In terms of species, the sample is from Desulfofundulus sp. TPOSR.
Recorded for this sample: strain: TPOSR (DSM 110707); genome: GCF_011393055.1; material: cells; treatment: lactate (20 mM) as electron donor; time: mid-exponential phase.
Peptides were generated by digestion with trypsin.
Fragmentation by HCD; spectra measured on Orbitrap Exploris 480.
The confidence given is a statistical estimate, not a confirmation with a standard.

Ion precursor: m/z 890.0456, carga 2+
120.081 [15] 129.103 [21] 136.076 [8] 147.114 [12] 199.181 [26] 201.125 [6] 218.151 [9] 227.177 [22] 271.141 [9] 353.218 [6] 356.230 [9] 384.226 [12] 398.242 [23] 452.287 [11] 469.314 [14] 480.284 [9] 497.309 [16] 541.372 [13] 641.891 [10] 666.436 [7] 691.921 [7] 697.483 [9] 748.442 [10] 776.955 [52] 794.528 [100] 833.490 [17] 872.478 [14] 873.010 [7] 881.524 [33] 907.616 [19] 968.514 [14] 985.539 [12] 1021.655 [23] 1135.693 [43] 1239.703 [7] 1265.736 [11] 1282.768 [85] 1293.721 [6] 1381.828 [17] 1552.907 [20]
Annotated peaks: 794.528 y7 | 1282.768 y11 | 776.955 y14++ | 1135.693 y10 | 881.524 parent-NH3++ | 199.181 a2 | 1021.655 y9 | 398.242 b4 | 227.177 b2 | 129.103 y1-H2O | 1552.907 y14 | 907.616 y8 | 833.490 y15++ | 1381.828 y12 | 497.309 b5 | 120.081 imm(F) | 872.478 b8 | 469.314 a5 | 968.514 b9-NH3 | 541.372 y5 | 384.226 int. LGNV | 985.539 b9 | 147.114 y1 | 1265.736 y11-NH3 | 748.442 y13++ | 641.891 y11++ | 480.284 b5-NH3 | 271.141 int. GNV | 218.151 y2 | 697.483 y6 | 201.125 y2-NH3
Shortlist:
- LLGNVFNNIPRPLLAK [high, 90%]
Chemical formula: C83H139N23O20 | Error: +11.2 ppm | Bonds covered: 13 of 15 | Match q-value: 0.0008 | From protein: DRTGG domain-containing protein (SAMN02745219_01242, A0A1M6EMC6) | Location: 162-177 | Precursor neutral mass: 1778.077 Da | Peptide ends: one end was not made by the enzyme